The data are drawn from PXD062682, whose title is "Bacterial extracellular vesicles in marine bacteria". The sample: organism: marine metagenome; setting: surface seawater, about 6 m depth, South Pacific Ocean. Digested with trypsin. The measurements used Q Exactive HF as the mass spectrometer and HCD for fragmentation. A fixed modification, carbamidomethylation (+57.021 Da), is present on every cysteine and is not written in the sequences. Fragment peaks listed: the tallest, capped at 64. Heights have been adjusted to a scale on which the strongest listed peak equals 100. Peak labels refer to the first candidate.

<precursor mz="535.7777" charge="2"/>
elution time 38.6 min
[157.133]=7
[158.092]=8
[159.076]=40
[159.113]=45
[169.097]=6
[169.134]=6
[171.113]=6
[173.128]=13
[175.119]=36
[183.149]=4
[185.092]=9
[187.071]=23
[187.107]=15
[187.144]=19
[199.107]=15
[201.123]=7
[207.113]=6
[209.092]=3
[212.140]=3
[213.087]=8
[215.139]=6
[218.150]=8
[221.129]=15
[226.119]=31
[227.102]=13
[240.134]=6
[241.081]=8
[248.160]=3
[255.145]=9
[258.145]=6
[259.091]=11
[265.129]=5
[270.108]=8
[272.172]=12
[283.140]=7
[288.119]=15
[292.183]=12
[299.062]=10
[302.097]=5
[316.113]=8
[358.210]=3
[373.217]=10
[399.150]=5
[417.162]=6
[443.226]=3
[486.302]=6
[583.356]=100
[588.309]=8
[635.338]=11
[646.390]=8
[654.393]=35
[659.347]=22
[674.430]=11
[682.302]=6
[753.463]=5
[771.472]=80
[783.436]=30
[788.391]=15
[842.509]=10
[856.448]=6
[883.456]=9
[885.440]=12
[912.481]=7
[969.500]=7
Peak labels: 175.119 [y1]; 272.172 [y2]; 373.217 [y3]; 486.302 [y4]; 583.356 [y5]; 292.183 [y5++]; 654.393 [y6]; 783.436 [y7]; 912.481 [y8]; 969.500 [y9]; 159.076 [b2]; 288.119 [b3]; 417.162 [b4]; 158.092 [y1-NH3]; 255.145 [y2-NH3]; 270.108 [b3-H2O]; 399.150 [b4-H2O]; 316.113 [int. GEE]
Proposed peptide: TGEEAPITPR
Estimated confidence: 0.99
Modifications: none
Chemical formula: C45H75N13O17
Theoretical neutral mass: 1069.5404 Da
Matched intensity: 40%
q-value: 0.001
Stretches of unproven order: none